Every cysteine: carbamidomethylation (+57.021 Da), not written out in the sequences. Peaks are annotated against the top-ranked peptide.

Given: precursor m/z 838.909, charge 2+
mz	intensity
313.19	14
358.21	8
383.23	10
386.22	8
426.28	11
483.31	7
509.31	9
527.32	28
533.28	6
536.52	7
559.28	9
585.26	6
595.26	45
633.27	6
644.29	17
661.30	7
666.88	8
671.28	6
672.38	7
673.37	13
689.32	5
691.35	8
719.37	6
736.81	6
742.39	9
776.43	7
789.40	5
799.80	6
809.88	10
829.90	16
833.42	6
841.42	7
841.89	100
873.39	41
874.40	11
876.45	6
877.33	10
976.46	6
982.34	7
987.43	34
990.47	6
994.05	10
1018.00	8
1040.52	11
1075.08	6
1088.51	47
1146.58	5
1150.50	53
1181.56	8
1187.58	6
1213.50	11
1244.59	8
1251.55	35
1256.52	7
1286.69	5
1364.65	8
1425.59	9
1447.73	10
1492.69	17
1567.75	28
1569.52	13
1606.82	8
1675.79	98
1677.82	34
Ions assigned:
| m/z | ion |
|---|---|
| 358.21 | y3 +KPN |
| 873.39 | y8 |
| 987.43 | y9 +N |
| 1150.50 | y10 +Y |
| 1251.55 | y11 +T |
| 1364.65 | y12 +L |
| 1492.69 | y13 +Q |
| 313.19 | b3 +AIQ |
| 426.28 | b4 +L |
| 527.32 | b5 +T |
| 1447.73 | b13 |
| 644.29 | y6-NH3 |
| 509.31 | b5-H2O |
| 672.38 | b6-H2O |
| 829.90 | p-H2O²⁺ |
First choice: AIQLTYNPDESSKPN (99%)
Intensity explained: 31%
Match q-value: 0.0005
Measured neutral mass: 1675.803 Da
Order taken from the database: A1-I2, P8-S12, P14-N15

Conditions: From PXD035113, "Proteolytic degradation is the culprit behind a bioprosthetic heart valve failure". Sampled organism(s): Homo sapiens. Proteins were proteolysed with trypsin. The mass spectrometer was maXis.